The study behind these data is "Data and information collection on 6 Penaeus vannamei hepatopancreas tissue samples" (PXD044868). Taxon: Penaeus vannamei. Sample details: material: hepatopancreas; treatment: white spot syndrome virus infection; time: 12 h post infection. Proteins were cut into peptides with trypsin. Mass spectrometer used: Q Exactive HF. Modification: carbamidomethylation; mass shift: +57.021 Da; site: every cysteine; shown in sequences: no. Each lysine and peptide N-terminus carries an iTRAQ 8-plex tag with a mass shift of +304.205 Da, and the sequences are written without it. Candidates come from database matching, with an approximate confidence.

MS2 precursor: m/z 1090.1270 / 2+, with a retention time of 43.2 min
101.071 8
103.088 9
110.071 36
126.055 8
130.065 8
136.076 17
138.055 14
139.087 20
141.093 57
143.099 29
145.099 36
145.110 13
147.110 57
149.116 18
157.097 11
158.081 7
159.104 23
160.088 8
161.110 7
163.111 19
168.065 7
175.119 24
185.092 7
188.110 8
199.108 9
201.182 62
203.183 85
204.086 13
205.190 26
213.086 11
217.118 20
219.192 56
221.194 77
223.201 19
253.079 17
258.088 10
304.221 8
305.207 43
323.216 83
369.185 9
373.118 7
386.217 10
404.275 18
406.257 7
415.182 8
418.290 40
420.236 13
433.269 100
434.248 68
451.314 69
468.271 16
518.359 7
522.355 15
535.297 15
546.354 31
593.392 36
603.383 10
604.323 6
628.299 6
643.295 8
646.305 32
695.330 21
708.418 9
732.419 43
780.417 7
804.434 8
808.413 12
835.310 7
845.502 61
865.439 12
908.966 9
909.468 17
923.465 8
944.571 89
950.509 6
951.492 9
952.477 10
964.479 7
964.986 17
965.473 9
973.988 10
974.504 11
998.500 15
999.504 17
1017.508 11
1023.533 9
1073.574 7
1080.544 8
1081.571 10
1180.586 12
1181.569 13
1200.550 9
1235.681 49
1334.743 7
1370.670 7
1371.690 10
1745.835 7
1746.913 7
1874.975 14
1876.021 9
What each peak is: Q immonium (101.071); internal PSTE (415.182); b1 (433.269); y1 (451.314); a2 (518.359); y2 (522.355); b2 (546.354); y3 (593.392); internal PSTEID (643.295); y4 (708.418); b4 (732.419); b5 (845.502); b6 (944.571); y9 (1235.681); y10 (1334.743)
Matches:
#1 QIGELVPSTEIDAAK 99%
Modified residues: only the fixed ones
Formula: C82[13C]14H163N23[15N]2O31
Precursor error: +1.7 ppm
Explained intensity: 25%
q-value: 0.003
Protein match: Condensation domain-containing protein (C7M84_005132, A0A3R7MA61)
Taxon: Penaeus vannamei
Residues the ladder does not order: G3-E4, P7-I11